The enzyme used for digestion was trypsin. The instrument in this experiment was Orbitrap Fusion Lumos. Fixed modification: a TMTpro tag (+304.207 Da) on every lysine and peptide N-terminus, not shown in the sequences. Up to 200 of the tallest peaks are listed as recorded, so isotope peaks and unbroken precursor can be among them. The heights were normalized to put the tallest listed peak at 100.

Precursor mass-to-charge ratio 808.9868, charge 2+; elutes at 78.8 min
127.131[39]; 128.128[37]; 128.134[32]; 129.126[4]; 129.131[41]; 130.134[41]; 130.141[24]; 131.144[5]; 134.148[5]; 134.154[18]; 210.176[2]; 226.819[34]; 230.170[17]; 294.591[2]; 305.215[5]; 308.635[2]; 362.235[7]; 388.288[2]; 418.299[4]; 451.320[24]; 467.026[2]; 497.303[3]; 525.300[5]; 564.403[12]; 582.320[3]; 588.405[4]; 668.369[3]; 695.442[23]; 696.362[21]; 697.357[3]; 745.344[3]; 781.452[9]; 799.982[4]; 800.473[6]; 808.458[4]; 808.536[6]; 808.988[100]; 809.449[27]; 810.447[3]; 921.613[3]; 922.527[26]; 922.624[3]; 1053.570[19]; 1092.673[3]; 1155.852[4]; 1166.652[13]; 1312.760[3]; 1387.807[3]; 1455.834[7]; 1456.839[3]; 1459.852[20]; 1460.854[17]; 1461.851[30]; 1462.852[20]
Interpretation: GYGNLIMIK (confidence 0.99)
Modifications: only the fixed ones
Formula: C62[13C]14H127N13[15N]4O18S
Matched intensity: 70%
Peak annotations: 127.131 is tag reporter, 128.128 is tag reporter, 128.134 is tag reporter, 129.126 is tag reporter, 129.131 is tag reporter, 130.134 is tag reporter, 130.141 is tag reporter, 131.144 is tag reporter, 134.148 is tag reporter, 134.154 is tag reporter, 305.215 is cleaved tag, 362.235 is b1, 451.320 is y1, 497.303 is a2, 525.300 is b2, 564.403 is y2, 582.320 is b3, 668.369 is a4, 695.442 is y3, 696.362 is b4, 799.982 is parent-H2O(2+), 800.473 is parent-NH3(2+), 808.988 is parent(2+), 921.613 is y5, 922.527 is b6, 922.624 is y5 isotope, 1053.570 is b7, 1092.673 is y7, 1166.652 is b8